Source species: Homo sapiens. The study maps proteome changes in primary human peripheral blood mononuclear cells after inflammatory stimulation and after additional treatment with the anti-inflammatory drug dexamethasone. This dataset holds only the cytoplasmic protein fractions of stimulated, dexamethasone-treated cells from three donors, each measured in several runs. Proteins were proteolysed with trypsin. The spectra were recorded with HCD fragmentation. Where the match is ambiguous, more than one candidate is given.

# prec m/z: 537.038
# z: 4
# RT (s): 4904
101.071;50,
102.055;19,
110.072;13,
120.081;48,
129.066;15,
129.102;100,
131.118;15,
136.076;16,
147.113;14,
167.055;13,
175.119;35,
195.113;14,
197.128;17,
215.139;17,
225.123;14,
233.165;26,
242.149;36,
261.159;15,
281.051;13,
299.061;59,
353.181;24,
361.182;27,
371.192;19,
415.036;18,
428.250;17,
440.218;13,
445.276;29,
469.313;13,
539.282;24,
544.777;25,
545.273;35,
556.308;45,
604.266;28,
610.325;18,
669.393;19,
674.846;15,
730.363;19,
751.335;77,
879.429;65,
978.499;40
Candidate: KVEAQLQELQVKFNEGER
Certainty: near certain, 99%
Other contenders: -
Modified residues: none | Molecular formula: C93H153N27O31 | Monoisotopic mass: 2144.1226 Da | Intensity explained: 64% | Backbone bonds with an ion: 11 of 17 | From protein: Myosin-9 (MYH9, P35579) | Protein positions: 1249-1266 | Protein's organism: Homo sapiens | Residues the ladder does not order: K1-A4, L9-Q10, N14-E15, G16-E17
Matched peaks: 101.071 immonium Q, 102.055 immonium E, 120.081 immonium F, 175.119 y1, 242.149 internal-QL, 353.181 internal-LQE-H2O, 361.182 y3, 371.192 internal-LQE, 428.250 b4, 440.218 y7++, 469.313 internal-LQVK, 539.282 b5-NH3, 544.777 y9-H2O++, 545.273 y9-NH3++, 556.308 b5, 604.266 y5, 610.325 y10++, 669.393 b6, 674.846 y11++, 730.363 y12-NH3++, 751.335 y6, 879.429 y7, 978.499 y8